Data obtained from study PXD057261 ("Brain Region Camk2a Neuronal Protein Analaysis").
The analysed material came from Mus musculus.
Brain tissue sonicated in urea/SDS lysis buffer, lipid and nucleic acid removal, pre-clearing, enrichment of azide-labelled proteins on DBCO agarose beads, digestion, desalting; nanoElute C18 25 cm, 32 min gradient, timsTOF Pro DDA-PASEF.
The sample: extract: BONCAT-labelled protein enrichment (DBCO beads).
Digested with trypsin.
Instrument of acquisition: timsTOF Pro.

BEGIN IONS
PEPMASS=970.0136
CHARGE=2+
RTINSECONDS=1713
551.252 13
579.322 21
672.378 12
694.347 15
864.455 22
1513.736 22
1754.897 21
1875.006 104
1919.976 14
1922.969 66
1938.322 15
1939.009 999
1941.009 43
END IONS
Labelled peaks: y4 (579.32) | y5 (694.35) | y7 (864.46) | y12 (1513.74) | y14 (1754.90) | b6 (672.38) | precursor (1939.01)
Proposed peptide: ALLQM(ox)VQQFAVDFEKR
Assignment confidence: fairly confident, 90%
Formula: C87H139N23O25S
Precursor mass error: +4.8 ppm
Explained intensity: 81%
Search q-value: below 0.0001
Observed mass: 1938.013 Da
Order not fixed by the main ion series: A1-L2, L3-Q4, M5-V6, Q7-F9, A10-V11, F13-R16